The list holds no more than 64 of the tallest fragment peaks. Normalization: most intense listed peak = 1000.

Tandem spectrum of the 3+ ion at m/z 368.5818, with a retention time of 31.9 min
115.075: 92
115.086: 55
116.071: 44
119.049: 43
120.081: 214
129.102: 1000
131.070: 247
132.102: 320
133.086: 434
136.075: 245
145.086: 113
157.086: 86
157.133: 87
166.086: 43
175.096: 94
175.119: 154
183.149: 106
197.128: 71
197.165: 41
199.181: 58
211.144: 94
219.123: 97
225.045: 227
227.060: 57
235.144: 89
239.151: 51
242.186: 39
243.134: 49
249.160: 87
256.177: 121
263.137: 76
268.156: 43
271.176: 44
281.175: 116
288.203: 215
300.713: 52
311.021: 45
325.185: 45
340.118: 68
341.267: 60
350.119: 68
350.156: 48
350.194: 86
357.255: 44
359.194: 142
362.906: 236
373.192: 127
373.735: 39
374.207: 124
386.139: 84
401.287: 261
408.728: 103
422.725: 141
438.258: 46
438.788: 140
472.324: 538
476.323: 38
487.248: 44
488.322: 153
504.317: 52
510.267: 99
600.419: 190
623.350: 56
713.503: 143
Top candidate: KVYLKAILR
Probability: 99%
Mods: none
Calculated monoisotopic mass: 1102.7226 Da
Mass error: +0.8 ppm
Explained intensity: 33%
Cleavages seen: 8 of 8
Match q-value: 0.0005
Protein: F-box/WD repeat-containing protein 2 (FBXW2, Q9UKT8)
Location: 121-129
Measured neutral mass: 1102.724 Da
Residues the ladder does not order: none
Peaks accounted for:
m/z 136.08: Y immonium
m/z 175.12: y1
m/z 211.14: b2-NH3
m/z 271.18: y2-NH3
m/z 288.20: y2
m/z 300.71: y5 2+
m/z 357.26: y6 2+
m/z 362.91: p-NH3 3+
m/z 374.21: b3-NH3
m/z 401.29: y3
m/z 438.79: y7 2+
m/z 472.32: y4
m/z 476.32: a4
m/z 488.32: y8 2+
m/z 504.32: b4
m/z 600.42: y5
m/z 713.50: y6

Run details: Material from Homo sapiens was analysed. The study tests how the acetonitrile concentration used to elute MHC class I ligands from C18 cartridges changes which ligands are recovered, including modified peptides and allele-specific ligands. Immunoprecipitated MHC eluates from one cell line lysate were split and eluted with 5%, 20%, 35%, 50% acetonitrile or a sequential mix. The data also support a new MHC class I ligand prediction algorithm. W6/32 immunoprecipitation of MHC class I from CHAPS lysates, TFA elution, split onto C18 Sep-Pak with 5/20/35/50% ACN or sequential elution, C18 desalting; nanoLC (EASY-nLC 1200, C18-AQ, 44 min) on Orbitrap Exploris 480 / Q Exactive, DDA. There was no protease digestion in this experiment. Fragmentation mode: HCD.